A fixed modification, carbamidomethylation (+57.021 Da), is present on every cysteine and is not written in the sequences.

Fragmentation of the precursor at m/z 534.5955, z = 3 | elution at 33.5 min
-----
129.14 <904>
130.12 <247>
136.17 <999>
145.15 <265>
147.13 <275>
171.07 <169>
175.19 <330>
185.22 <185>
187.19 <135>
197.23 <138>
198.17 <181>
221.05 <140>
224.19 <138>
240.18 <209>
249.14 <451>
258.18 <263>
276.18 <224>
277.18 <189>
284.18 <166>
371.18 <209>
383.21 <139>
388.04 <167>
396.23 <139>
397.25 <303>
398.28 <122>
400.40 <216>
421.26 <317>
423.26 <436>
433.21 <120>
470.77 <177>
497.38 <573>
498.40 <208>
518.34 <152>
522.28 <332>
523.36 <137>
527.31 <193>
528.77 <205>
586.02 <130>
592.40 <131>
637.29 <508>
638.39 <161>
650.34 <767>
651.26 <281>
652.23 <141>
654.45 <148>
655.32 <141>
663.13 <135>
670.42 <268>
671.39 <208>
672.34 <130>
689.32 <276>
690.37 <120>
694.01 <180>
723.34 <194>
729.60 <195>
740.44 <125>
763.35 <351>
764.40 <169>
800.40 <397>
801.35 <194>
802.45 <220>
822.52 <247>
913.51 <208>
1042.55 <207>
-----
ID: GSASEKEIYDVFEK [99%]
Mods: none
Formula: C71H108N16O26
Monoisotopic mass: 1600.7621 Da
Precursor mass error: +1.6 ppm
Cleavages seen: 12 of 13
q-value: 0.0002
Measured neutral mass: 1600.765 Da
Order taken from the database: G1-S2
Assigned peaks:
  147.13 y1 +K
  276.18 y2 +E
  423.26 y3 +F
  522.28 y4 +V
  637.29 y5 +D
  800.40 y6 +Y
  913.51 y7 +I
  1042.55 y8 +E
  586.02 y9++ +K
  650.34 y10++ +E
  694.01 y11++ +S
  729.60 y12++ +A
  145.15 b2 +GS
  689.32 b7
  802.45 b8 +I
  129.14 y1-H2O
  258.18 y2-H2O
  528.77 p-H2O+++
  136.17 immonium Y
  523.36 y4 iso1
  638.39 y5 iso1
  690.37 b7 iso1
  801.35 y6 iso1

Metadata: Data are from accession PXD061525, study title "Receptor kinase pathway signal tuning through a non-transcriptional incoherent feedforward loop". The biological source of the sample is Arabidopsis thaliana. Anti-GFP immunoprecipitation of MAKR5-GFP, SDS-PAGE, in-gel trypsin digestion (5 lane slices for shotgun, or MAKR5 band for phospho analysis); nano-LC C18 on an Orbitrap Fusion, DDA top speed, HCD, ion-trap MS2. The sample: treatment: mock; material: seedlings; time: 2 h treatment; extract: anti-GFP immunoprecipitate, MAKR5 gel band 60-100 kDa. Peptides were generated by digestion with trypsin. Mass spectrometer used: Orbitrap Fusion. Expect fragment mass errors of up to 0.5 m/z.